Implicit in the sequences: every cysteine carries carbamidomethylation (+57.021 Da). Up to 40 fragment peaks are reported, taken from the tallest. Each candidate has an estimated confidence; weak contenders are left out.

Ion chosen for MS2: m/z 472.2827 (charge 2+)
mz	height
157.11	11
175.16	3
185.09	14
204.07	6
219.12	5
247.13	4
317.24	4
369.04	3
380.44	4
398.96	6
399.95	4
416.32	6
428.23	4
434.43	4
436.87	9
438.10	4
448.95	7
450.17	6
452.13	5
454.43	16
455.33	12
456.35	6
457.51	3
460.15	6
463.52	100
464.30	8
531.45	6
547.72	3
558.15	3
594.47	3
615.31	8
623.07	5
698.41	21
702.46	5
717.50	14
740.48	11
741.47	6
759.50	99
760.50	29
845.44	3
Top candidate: AIGSGQLLGK (prob. 99%)
Modified residues: none
Theoretical neutral mass: 942.5498 Da
Explained intensity: 63%
Protein's organism: Staphylococcus aureus
Residues whose order the peaks leave open: G5-L7, G9-K10
Matched peaks: 463.52 p-H2O++, 759.50 y8, 760.50 y8 isotope, 185.09 b2, 157.11 a2, 740.48 b8, 436.87 y9++, 615.31 y6, 204.07 y2, 702.46 y7, 317.24 y3, 380.44 y8++

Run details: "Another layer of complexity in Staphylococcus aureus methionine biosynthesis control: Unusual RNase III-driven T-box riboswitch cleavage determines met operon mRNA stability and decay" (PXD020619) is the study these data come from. The sample was sourced from Staphylococcus aureus subsp. aureus str. Newman. Enzymatic digestion was performed using trypsin. The fragments were produced by CID. Fragment tolerance: 0.5 m/z.